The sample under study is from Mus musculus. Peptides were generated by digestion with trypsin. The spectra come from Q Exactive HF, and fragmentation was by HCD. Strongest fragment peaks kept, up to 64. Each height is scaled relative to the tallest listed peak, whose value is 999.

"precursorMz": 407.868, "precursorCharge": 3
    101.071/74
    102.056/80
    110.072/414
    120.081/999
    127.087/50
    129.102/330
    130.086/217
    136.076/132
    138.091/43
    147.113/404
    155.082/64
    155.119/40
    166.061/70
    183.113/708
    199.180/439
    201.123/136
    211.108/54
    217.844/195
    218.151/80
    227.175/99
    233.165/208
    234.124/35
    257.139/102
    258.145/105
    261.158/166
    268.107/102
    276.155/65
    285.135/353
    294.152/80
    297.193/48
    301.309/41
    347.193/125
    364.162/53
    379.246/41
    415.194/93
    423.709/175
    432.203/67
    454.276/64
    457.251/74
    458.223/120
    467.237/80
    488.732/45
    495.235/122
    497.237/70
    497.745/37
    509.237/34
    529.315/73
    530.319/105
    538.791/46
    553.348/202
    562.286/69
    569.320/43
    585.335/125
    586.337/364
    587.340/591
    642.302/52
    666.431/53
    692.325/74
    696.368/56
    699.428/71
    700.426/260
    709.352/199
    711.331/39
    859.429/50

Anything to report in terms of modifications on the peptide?
No, nothing to report.

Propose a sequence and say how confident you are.
1) EVFHFSQAEK (confidence 0.99)

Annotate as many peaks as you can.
[(101.071, "Q immonium"), (102.056, "a1"), (110.072, "H immonium"), (120.081, "F immonium"), (129.102, "y1-H2O"), (130.086, "y1-NH3"), (147.113, "y1"), (201.123, "a2"), (211.108, "b2-H2O"), (258.145, "y2-H2O"), (276.155, "y2"), (347.193, "y3"), (415.194, "y7-NH3²⁺"), (423.709, "y7²⁺"), (432.203, "internal-FHF"), (458.223, "y4-NH3"), (488.732, "y8-NH3²⁺"), (495.235, "b4-H2O"), (562.286, "y5"), (642.302, "b5-H2O"), (692.325, "y6-NH3"), (709.352, "y6")]

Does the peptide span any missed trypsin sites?
It has none.

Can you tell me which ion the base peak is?
The peak at m/z 120.081 is F immonium: the immonium ion of phenylalanine.